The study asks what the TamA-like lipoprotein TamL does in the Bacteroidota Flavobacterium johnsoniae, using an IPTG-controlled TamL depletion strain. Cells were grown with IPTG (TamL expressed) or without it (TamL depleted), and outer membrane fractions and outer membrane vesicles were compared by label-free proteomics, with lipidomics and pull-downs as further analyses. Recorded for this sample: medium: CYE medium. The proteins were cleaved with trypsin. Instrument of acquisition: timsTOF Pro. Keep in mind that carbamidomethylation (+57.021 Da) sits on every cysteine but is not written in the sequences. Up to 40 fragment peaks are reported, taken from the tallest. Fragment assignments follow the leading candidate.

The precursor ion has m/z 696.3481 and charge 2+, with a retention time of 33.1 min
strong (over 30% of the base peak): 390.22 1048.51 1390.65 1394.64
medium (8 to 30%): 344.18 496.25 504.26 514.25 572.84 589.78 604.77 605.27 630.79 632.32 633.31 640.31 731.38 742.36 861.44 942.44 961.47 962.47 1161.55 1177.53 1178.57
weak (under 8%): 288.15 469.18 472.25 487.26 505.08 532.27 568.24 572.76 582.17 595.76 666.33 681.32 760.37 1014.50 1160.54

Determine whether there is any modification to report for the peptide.
Modifications to report: none.

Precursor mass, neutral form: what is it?
It is 1390.682 Da, since (m/z − 1.00728) × 2 gives that value.

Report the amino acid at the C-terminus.
It is lysine (K).

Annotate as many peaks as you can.
390.22 y3, 632.32 y5, 731.38 y6, 961.47 y8, 1048.51 y9, 1177.53 y10, 344.18 b3, 532.27 b5, 760.37 b7, 1160.54 y10-NH3, 630.79 y11-H2O^2, 514.25 b5-H2O, 742.36 b7-H2O

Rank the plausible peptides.
LTESTEVNQWGK
Conf.: 0.99

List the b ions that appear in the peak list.
b3, b5 and b7.

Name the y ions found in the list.
y3, y5, y6, y8, y9 and y10.